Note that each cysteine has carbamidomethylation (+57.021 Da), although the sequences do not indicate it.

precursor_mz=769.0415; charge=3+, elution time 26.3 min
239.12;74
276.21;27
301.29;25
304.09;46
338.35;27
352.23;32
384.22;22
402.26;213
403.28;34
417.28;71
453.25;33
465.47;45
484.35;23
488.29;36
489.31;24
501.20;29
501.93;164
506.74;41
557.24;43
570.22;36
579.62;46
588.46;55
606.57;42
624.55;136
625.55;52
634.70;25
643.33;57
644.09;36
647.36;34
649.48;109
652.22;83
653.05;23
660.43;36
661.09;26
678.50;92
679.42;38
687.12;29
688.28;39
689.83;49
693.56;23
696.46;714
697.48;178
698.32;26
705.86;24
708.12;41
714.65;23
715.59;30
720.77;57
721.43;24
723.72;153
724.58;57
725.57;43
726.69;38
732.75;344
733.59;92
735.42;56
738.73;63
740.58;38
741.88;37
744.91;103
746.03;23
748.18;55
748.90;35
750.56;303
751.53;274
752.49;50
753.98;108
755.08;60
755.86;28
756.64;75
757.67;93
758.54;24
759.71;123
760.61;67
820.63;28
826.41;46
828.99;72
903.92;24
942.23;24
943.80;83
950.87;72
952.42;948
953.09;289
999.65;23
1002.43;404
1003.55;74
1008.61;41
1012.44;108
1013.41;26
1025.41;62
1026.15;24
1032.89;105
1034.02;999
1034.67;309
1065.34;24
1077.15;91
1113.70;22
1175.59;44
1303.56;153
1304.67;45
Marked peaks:
- y5, 649.48
- y8 +PQQ, 1002.43
- y8^2+, 501.93
- y10^2+ +YQ, 647.36
- y16^2+, 952.42
- y17^2+ +Y, 1034.02
- b2 +TH, 239.12
- b3 +Y, 402.26
- b5 +PA, 570.22
- b7 +QQ, 826.41
- b9 +GE, 1012.44
- b10 +Y, 1175.59
- b11 +Q, 1303.56
- b11^2+, 652.22
- b18^2+, 1077.15
- y16-18^2+ or y16-17^2+, 943.80
- b3 13C, 403.28
- y8 13C, 1003.55
- b9 13C, 1013.41
- b11 13C, 1304.67
Peptide matches:
* THYPAQQGEYQPQQPVYHK[+6.0201] (confidence 0.99)
Chemical formula: C98[13C]6H147N29O31 | Theoretical neutral mass: 2304.1019 Da | Precursor error: +0.3 ppm | Bonds covered: 9 of 18 | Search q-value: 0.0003 | Protein's organism: Mus musculus | Neutral mass: 2304.103 Da | Stretches of unproven order: T1-H2, P4-A5, G8-E9, P12-Q14, P15-H18

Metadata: Taxonomy: Mus musculus. Experimental condition: strain: TtT/GF; material: cultured cells; silac mix: vehicle (light) and SB431542 TGFβ receptor I inhibitor (heavy); fraction: fraction 15. The sample was digested using trypsin. MS used: LTQ Orbitrap. Fragment m/z values are accurate only to about 0.5.